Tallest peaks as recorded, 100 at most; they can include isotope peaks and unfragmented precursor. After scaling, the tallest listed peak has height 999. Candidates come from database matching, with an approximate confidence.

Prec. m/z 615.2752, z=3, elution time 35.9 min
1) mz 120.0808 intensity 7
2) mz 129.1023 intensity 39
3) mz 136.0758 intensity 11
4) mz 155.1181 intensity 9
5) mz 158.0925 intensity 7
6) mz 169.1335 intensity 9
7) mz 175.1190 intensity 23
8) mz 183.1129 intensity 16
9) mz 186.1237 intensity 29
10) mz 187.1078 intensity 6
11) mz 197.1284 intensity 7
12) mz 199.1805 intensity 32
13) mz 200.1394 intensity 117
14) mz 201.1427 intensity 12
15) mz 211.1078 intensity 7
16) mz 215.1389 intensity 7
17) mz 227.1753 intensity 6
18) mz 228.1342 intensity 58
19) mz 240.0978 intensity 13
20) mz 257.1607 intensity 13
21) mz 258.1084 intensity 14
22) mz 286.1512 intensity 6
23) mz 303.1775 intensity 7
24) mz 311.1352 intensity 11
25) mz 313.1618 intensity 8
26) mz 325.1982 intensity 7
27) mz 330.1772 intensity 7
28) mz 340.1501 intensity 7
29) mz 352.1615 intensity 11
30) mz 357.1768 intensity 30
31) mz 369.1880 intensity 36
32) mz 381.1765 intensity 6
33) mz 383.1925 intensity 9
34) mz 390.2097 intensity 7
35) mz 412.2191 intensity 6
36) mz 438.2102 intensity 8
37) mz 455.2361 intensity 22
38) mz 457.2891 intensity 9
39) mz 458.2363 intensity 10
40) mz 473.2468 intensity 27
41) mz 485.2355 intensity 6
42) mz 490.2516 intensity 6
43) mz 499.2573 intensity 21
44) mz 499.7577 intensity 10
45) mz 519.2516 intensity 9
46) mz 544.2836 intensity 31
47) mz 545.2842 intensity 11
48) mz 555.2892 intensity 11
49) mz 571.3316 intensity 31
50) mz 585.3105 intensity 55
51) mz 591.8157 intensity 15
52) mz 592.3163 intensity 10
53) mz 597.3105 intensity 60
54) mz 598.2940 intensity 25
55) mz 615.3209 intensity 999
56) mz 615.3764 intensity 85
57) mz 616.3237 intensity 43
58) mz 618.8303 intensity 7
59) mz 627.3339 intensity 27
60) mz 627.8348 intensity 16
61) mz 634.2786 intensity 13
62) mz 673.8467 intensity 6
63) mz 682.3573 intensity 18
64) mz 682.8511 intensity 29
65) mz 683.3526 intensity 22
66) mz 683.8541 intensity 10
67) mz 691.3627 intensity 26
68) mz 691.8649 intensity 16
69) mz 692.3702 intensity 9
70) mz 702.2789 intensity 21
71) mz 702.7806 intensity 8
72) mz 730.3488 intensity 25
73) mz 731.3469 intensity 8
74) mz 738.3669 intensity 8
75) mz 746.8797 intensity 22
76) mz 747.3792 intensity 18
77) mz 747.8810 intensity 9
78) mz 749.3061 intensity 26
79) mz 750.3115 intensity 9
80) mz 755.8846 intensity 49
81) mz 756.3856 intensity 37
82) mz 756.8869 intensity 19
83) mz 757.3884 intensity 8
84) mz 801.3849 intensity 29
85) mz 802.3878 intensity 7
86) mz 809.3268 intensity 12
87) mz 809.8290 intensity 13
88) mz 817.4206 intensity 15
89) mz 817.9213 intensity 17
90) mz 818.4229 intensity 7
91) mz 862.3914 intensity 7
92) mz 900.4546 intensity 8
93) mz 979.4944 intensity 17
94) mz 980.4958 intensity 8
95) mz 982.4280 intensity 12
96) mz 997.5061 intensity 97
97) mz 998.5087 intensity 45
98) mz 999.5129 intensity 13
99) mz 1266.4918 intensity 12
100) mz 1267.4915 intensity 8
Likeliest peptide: LIDVHC(+57.02)DEIDDEQSR
Assignment confidence: fairly confident
Modified residues: carbamidomethylation on C6 | Error: -0.9 ppm | Share of listed intensity explained: 8% | Backbone bonds with an ion: 10 of 14 | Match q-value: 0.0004 | Organism: Escherichia coli | Residues the ladder does not order: D3-V4, D7-E8, Q13-S14
Fragment annotation:
mz,ion
175.1190,y1
390.2097,y3
519.2516,y4
634.2786,y5
749.3061,y6
862.3914,y7
1266.4918,y10
702.2789,y11(2+)
809.3268,y13(2+)
227.1753,b2
738.3669,b6
982.4280,b8
158.0925,y1-NH3
199.1805,a2
702.7806,y11(2+)+i
750.3115,y6+i
809.8290,y13(2+)+i
1267.4915,y10+i

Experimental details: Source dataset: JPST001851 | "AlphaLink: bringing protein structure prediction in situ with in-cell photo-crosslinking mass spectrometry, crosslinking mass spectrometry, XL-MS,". Origin (species): Escherichia coli. Sample conditions: run type: fraction series; strain: K12; material: cells; treatment: photo-leucine labelling and in-cell UV crosslinking; dose: 0.75 mM photo-leucine; time: 22 h growth; medium: M9 minimal medium with 0.2% glucose; extract: membrane fraction, crosslinked peptides enriched by SCX and SEC; fraction: SCX20_SEC10. Digestion enzyme: trypsin. These spectra were measured on Orbitrap Fusion Lumos.